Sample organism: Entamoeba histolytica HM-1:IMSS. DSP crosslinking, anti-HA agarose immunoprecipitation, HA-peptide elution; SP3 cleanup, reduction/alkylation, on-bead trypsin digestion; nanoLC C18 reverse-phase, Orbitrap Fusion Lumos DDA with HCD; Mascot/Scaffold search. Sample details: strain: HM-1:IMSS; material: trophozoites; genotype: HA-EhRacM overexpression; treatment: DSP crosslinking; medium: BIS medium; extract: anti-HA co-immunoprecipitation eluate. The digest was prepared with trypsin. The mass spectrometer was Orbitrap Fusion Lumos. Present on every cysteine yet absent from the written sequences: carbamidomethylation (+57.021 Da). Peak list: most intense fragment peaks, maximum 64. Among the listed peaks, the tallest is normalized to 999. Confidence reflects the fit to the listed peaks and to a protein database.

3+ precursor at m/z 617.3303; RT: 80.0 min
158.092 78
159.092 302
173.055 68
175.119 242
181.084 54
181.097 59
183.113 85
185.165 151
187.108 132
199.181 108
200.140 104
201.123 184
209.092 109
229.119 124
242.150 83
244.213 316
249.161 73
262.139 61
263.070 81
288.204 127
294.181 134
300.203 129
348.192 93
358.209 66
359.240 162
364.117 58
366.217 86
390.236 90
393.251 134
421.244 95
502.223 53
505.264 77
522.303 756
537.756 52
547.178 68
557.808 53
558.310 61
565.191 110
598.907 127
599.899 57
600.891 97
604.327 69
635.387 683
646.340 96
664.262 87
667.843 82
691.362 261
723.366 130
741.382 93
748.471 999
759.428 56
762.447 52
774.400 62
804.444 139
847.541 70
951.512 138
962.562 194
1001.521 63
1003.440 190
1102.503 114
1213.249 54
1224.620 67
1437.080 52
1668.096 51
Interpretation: EPIVSNTM[Oxidation]DVLIYALR
Confidence in the match: 99%
Runners-up: none
PTMs: oxidation on M8 | Matched intensity: 51% | Bonds covered: 9 of 15 | Protein match: Hydroxylamine reductase, putative (EHI_004600, A0A8U0WP49) | Location: 27-42
Peak annotations: {"y1-NH3": 158.092, "y1": 175.119, "VS internal": 187.108, "b2-H2O": 209.092, "M[Oxidation]D internal": 263.070, "y2": 288.204, "IYA internal": 348.192, "y3": 359.240, "TM[Oxidation]D internal": 364.117, "LIY internal": 390.236, "b4-H2O": 421.244, "y4": 522.303, "y5": 635.387, "b7-H2O": 723.366, "b7": 741.382, "y6": 748.471, "y7": 847.541, "y8": 962.562, "b9": 1003.440, "b10": 1102.503}